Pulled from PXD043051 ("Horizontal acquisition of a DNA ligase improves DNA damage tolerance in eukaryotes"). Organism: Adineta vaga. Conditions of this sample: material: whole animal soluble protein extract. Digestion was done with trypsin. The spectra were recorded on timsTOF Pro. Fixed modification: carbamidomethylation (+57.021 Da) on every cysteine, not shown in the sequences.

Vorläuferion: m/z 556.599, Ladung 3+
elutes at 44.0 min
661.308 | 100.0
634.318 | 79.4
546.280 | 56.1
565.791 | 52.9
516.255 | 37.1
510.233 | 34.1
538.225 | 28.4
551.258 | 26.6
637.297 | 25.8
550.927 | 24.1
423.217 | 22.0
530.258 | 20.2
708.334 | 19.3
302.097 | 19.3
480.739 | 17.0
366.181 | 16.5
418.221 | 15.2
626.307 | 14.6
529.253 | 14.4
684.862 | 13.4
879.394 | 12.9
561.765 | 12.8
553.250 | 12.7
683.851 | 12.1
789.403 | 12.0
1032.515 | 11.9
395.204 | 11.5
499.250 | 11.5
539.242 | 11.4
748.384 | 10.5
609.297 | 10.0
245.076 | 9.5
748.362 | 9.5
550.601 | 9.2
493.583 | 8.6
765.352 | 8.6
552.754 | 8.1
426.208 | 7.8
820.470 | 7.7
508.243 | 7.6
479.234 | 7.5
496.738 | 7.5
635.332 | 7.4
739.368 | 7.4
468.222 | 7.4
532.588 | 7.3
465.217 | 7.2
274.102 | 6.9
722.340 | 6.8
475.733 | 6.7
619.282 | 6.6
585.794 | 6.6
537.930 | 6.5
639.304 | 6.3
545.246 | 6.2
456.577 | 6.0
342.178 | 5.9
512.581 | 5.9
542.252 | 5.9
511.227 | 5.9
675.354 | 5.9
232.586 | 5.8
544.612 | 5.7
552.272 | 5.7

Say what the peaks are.
y3 = 418.22, y4 = 546.28, y5 = 661.31, y6 = 789.40, y6^2+ = 395.20, y8^2+ = 480.74, y9^2+ = 516.26, y10^2+ = 565.79, y11^2+ = 634.32, y12^2+ = 683.85, y13^2+ = 748.38, y13^3+ = 499.25, b3 = 302.10, b5 = 538.23, b6 = 637.30, b7 = 708.33, b8 = 765.35, b9 = 879.39, b11^2+ = 561.77, y4-17 = 529.25, y13-18^2+ = 739.37, b6-18 = 619.28, b11-18^2+ = 552.75, b11-17^2+ = 553.25, a3 = 274.10, a5 = 510.23, a6 = 609.30, prec-18^3+ = 550.60, prec-17^3+ = 550.93, DE internal = 245.08, VAGN internal = 342.18, EVH internal = 366.18, prec-17^3+ 13C = 551.26

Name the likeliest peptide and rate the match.
GDEVHVAGNKDQWGR
Reliability: 0.99